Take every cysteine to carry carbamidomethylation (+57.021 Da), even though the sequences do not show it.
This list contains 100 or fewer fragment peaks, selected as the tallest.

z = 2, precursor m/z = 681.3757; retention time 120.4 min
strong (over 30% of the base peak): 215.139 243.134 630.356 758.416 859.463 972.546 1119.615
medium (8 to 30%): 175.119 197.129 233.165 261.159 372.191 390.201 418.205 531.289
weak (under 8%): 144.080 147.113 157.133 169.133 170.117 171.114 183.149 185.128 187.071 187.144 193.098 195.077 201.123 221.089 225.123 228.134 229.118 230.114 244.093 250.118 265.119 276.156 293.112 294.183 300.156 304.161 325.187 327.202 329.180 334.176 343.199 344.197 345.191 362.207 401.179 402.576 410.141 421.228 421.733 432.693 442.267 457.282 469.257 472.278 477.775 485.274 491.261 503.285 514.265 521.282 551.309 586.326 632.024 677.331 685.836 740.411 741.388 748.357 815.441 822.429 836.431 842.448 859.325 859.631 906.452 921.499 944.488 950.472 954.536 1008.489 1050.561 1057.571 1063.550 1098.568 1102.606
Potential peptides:
1. EIFLTQVINER, probability 99%
PTMs: none
Calculated mass: 1360.7351 Da
Precursor error: +1.3 ppm
Cleavages seen: 9 of 10
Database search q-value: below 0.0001
Protein match: Methyl-accepting chemotaxis protein (mcpA, Q6URH8)
Position in protein: 19-29
Matched peaks: y7 at 859.463, a2 at 215.139, y9 at 1119.615, y6 at 758.416, b2 at 243.134, y8 at 972.546, y5 at 630.356, y4 at 531.289, b3 at 390.201, internal IF-CO at 233.165, y3 at 418.205, y1 at 175.119, b3-H2O at 372.191, internal IF at 261.159, y6-NH3 at 741.388, internal TQ at 230.114, y9-H2O++ at 551.309, b2-H2O at 225.123, y3-NH3 at 401.179, y2 at 304.161, b5-H2O at 586.326, y8-H2O at 954.536, internal TQV at 329.180, b4-H2O at 485.274, internal LTQ-H2O at 325.187, internal QV at 228.134, a3 at 362.207, internal LTQV at 442.267, y4-NH3 at 514.265, internal NE at 244.093, y8-H2O++ at 477.775, y6-H2O at 740.411, b4 at 503.285, internal LTQ at 343.199, y7-H2O++ at 421.228, internal VIN at 327.202

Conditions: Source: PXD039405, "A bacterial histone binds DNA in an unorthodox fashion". Recorded for this sample: organism: Bdellovibrio bacteriovorus; material: cells; extract: whole cell extract; method: Q Exactive, HCD, 120 min gradient. Digested with trypsin. For these spectra the fragmentation method was HCD.